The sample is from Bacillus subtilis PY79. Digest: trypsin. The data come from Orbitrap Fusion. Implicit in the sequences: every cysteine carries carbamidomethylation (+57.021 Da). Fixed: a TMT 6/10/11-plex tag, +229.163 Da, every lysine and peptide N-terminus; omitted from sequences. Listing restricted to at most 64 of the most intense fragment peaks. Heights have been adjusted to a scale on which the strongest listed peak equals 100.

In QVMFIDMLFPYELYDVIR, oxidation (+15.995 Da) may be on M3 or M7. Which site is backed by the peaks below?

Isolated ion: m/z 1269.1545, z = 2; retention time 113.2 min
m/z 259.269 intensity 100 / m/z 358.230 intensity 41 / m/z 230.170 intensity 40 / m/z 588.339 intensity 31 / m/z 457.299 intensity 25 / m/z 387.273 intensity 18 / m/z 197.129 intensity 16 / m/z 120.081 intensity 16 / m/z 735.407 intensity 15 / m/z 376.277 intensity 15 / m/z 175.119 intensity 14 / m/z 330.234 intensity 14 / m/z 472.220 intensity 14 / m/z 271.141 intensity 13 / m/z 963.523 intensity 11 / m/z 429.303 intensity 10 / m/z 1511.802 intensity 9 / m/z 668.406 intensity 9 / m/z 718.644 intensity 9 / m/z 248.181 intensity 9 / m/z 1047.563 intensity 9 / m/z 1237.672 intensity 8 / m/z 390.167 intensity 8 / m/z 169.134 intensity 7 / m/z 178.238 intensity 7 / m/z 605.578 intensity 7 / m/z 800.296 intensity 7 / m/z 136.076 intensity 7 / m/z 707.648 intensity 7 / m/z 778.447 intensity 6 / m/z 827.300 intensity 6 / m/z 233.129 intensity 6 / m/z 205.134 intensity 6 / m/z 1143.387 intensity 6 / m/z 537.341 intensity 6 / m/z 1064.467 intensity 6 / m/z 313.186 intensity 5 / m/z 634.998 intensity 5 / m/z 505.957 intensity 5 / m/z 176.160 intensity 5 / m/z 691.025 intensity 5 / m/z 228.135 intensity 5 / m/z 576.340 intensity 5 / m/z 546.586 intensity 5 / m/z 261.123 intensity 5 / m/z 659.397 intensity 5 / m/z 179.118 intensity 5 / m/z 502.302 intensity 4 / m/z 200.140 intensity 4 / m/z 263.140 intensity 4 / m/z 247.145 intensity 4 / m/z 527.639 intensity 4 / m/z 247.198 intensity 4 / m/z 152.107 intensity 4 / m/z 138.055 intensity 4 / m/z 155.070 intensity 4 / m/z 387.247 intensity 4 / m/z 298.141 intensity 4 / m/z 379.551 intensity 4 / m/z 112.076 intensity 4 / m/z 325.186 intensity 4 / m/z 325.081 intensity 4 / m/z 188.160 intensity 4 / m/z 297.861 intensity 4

Supporting ion data: b3+ at 588.339, b4+ at 735.407 and b6+ at 963.523. Fit: M7, not M3. The location is M7: QVMFIDM[Oxidation]LFPYELYDVIR.

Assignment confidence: secure, 99%
Labelled peaks: y1+ (175.119) | y3+ (387.273) | y4+ (502.302) | y6+ (778.447) | b1+ (358.230) | b2+ (457.299) | b3+ (588.339) | b4+ (735.407) | b6+ (963.523) | a1+ (330.234) | a2+ (429.303) | int PYE (390.167) | F immonium (120.081) | Y immonium (136.076) | whole tag (230.170)